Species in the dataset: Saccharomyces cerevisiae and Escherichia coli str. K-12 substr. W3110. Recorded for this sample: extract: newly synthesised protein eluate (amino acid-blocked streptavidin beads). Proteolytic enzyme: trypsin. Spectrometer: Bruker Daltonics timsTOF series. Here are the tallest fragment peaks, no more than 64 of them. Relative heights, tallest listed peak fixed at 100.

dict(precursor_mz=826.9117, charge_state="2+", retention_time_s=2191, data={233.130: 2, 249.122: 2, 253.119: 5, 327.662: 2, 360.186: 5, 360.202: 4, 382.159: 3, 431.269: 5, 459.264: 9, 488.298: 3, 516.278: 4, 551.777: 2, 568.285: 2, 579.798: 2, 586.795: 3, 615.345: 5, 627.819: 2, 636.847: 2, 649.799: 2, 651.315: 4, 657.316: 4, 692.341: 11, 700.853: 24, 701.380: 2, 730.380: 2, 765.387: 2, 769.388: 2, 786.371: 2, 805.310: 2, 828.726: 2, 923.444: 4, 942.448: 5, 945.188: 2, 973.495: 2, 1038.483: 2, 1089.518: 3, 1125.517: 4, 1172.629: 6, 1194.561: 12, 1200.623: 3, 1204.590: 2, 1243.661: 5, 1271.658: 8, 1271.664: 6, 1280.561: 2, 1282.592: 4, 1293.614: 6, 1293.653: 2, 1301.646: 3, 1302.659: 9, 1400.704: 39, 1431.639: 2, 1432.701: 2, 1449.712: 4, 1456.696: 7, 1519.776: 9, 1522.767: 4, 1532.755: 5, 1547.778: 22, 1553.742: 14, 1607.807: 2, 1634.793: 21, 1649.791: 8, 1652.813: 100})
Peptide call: VPYVGVDKDNLAEFS
Estimated probability: 99%
Other contenders: none in contention
Formula: C75H113N17O25
Monoisotopic mass: 1651.8094 Da
Precursor error: -0.3 ppm
Share of listed intensity explained: 68%
Bonds covered: 12 of 14
Cleavage: one end was not made by the enzyme
Residues whose order the peaks leave open: K8-D9, N10-L11
Marked peaks: 253.119 (y2+), 360.186 (b3+), 382.159 (y3+), 459.264 (b4+), 516.278 (b5+), 615.345 (b6+), 627.819 (b12-NH3++), 692.341 (b13-NH3++), 700.853 (b13++), 730.380 (b7+), 765.387 (b14-H2O++), 923.444 (y8+), 973.495 (b9+), 1038.483 (y9+), 1172.629 (a11+), 1194.561 (y11+), 1200.623 (b11+), 1243.661 (a12+), 1271.664 (b12+), 1293.614 (y12+), 1400.704 (b13+), 1456.696 (y13+), 1519.776 (a14+), 1547.778 (b14+), 1553.742 (y14+), 1652.813 (prec+)